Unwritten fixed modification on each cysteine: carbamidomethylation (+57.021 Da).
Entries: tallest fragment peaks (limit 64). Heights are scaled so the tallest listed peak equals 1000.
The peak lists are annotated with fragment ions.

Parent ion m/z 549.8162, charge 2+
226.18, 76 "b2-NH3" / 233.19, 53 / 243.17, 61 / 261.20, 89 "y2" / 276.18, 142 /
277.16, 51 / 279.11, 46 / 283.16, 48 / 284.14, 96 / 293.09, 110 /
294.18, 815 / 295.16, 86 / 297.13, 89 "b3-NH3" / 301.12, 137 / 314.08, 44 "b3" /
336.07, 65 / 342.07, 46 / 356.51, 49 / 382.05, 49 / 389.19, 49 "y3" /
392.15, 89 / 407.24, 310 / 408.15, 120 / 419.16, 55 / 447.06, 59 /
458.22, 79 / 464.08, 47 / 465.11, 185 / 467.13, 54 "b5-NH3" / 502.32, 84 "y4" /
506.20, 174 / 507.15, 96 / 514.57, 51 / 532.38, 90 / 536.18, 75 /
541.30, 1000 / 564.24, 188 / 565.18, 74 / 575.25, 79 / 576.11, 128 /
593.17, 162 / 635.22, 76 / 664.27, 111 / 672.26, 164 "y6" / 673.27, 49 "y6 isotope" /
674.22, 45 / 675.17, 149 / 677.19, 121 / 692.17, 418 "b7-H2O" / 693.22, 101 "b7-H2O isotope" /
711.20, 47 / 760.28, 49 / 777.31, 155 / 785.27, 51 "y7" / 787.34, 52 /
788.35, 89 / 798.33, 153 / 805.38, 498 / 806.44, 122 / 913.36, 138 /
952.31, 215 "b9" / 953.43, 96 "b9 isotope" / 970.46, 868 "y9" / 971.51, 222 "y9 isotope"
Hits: {"QNAIGILQNK": "90%"}
Modified residues: none; Chemical formula: C47H83N15O15; Calculated monoisotopic mass: 1097.6193 Da; Cleavages seen: 7 of 9; Species: Bacillus subtilis; Observed mass: 1097.618 Da; Order not fixed by the main ion series: N2-A3, G5-I6

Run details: The specimen is from Bacillus subtilis subsp. subtilis NCIB 3610 = ATCC 6051 = DSM 10. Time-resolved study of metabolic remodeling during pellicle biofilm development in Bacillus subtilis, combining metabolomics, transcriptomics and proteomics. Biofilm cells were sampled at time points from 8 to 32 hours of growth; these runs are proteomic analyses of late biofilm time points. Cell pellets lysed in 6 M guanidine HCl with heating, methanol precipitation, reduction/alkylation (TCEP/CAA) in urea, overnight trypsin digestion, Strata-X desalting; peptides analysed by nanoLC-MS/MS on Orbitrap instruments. Conditions of this sample: strain: NCIB 3610; material: pellicle biofilm cells; time: 28 h. Enzyme: trypsin. MS2 fragmentation method: HCD. Expect fragment mass errors of up to 0.5 m/z.